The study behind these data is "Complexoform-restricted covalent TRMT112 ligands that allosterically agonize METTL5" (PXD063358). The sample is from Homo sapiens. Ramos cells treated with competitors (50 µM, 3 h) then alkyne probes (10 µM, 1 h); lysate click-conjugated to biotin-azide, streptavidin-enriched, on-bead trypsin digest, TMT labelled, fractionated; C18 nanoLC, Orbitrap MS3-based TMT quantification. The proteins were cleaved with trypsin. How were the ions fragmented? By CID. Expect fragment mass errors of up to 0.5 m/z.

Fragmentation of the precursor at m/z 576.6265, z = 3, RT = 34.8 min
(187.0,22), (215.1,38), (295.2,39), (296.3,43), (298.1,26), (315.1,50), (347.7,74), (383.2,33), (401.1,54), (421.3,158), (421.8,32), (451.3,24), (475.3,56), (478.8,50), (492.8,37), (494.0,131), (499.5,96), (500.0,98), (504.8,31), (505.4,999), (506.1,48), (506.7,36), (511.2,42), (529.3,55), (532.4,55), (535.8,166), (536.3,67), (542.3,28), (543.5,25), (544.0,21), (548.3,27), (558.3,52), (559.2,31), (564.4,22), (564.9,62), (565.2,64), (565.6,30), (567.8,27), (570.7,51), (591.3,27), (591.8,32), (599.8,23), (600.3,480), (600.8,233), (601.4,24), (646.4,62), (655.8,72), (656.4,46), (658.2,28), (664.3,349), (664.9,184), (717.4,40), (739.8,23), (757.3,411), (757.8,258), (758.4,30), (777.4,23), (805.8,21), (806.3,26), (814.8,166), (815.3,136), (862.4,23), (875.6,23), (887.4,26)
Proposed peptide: VDWQENDFSK[+304.2071]R [99%]
Elemental formula: C70[13C]7H115N19[15N]2O24
Calculated mass: 1726.8599 Da
Error: -1.3 ppm
Bonds covered: 7 of 10
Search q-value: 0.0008
Protein match: Acetyl-CoA carboxylase 1 (ACACA, Q13085)
Peaks accounted for: 215.1 is b2; 383.2 is b3-H2O; 401.1 is b3; 421.3 is y4^2; 478.8 is y5^2; 499.5 is y9-H2O^3; 505.4 is y9^3; 529.3 is b4; 535.8 is y6^2; 600.3 is y7^2; 658.2 is b5; 664.3 is y8^2; 757.3 is y9^2; 814.8 is y10^2; 887.4 is b7